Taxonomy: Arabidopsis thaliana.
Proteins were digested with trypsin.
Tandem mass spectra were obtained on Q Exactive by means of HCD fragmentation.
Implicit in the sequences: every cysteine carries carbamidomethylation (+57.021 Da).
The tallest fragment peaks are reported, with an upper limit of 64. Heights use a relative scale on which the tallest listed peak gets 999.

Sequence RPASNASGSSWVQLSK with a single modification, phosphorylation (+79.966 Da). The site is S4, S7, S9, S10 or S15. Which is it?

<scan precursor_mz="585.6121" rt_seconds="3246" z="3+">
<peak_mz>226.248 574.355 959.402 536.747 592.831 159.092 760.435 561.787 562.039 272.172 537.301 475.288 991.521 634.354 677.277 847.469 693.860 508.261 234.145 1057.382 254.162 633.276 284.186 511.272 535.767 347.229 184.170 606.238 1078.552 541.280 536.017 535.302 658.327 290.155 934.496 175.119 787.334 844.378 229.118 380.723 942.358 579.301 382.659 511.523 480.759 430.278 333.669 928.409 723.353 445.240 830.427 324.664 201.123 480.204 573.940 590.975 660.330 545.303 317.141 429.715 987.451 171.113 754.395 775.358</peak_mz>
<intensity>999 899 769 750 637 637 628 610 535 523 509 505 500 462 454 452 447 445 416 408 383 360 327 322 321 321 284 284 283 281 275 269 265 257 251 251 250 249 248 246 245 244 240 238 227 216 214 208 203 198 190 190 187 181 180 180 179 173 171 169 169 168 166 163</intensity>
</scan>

Putting the modification on S4 matches b5+ at 606.238, b6+ at 677.277 and y10+ at 1078.552; putting it on S7 does not. It is S4, and not S9, that fits b5+ at 606.238, b6+ at 677.277 and y9+ at 991.521. b6+ at 677.277, y7+ at 847.469 and y9+ at 991.521 will fit S4 but will not fit S10. S4 is the modified position, so the peptide reads RPAS(+79.97)NASGSSWVQLSK.

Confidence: 0.99
Assignments:
* 234.145 = y2+
* 347.229 = y3+
* 475.288 = y4+
* 574.355 = y5+
* 760.435 = y6+
* 380.723 = y6++
* 847.469 = y7+
* 934.496 = y8+
* 991.521 = y9+
* 1078.552 = y10+
* 254.162 = b2+
* 606.238 = b5+
* 677.277 = b6+
* 382.659 = b7++
* 508.261 = b5-H3PO4+
* 579.301 = b6-H3PO4+
* 290.155 = b6-H3PO4++
* 333.669 = b7-H3PO4++
* 723.353 = b8-H3PO4+
* 159.092 = immonium W